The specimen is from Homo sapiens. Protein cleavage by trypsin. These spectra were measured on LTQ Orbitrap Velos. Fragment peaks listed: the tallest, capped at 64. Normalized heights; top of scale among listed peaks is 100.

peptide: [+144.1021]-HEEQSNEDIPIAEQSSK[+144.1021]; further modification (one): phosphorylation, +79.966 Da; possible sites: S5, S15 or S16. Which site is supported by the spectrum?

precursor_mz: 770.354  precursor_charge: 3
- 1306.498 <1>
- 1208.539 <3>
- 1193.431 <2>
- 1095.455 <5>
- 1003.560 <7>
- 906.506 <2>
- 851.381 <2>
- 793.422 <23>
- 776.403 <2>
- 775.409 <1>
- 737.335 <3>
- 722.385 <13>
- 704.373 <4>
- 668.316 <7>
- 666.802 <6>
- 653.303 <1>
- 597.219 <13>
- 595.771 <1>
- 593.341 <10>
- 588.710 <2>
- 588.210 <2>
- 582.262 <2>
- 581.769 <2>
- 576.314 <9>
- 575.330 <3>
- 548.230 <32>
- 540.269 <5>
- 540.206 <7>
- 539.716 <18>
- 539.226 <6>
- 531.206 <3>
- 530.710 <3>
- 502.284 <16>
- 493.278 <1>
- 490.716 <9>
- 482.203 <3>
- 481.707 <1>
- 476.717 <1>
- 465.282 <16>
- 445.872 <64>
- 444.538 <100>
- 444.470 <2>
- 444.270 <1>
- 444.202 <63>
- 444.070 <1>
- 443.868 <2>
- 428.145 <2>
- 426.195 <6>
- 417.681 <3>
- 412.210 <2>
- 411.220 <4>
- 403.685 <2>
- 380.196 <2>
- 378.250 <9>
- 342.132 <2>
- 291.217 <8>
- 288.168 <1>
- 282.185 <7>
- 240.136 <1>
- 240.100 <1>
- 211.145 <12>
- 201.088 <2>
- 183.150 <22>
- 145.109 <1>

y3 at 465.282, y8^2+ at 502.284 and y6 at 793.422 can be matched with the modification on S5, but not with it on S15. The evidence from y3 at 465.282, y8^2+ at 502.284 and y6 at 793.422 fits S5 and not S16. The site turns out to be S5: [+144.1021]-HEEQS[+79.9663]NEDIPIAEQSSK[+144.1021].

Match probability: 99%
Ions assigned:
| m/z | ion |
|---|---|
| 548.230 | b8-H3PO4^2+ |
| 793.422 | y6 |
| 183.150 | int(IP-CO) |
| 502.284 | y8^2+ |
| 465.282 | y3 |
| 597.219 | b8^2+ |
| 722.385 | y5 |
| 211.145 | int(IP) |
| 593.341 | y4 |
| 378.250 | y2 |
| 576.314 | y4-NH3 |
| 490.716 | b7-H3PO4^2+ |
| 291.217 | y1 |
| 282.185 | int(PIA) |
| 1003.560 | y8 |
| 668.316 | b4 |
| 426.195 | b6-H3PO4^2+ |
| 1095.455 | b8-H3PO4 |
| 411.220 | int(PIAE) |
| 704.373 | y5-H2O |
| 575.330 | y4-H2O |
| 1208.539 | b9-H3PO4 |
| 737.335 | b5-H3PO4 |
| 906.506 | y7 |
| 1193.431 | b8 |
| 588.710 | b8-NH3^2+ |
| 588.210 | b8-H2O^2+ |
| 776.403 | y6-NH3 |
| 201.088 | int(AE) |
| 851.381 | b6-H3PO4 |
| 288.168 | y4-H2O^2+ |
| 493.278 | y8-H2O^2+ |
| 653.303 | b10-H3PO4^2+ |
| 145.109 | cleaved tag |
| 775.409 | y6-H2O |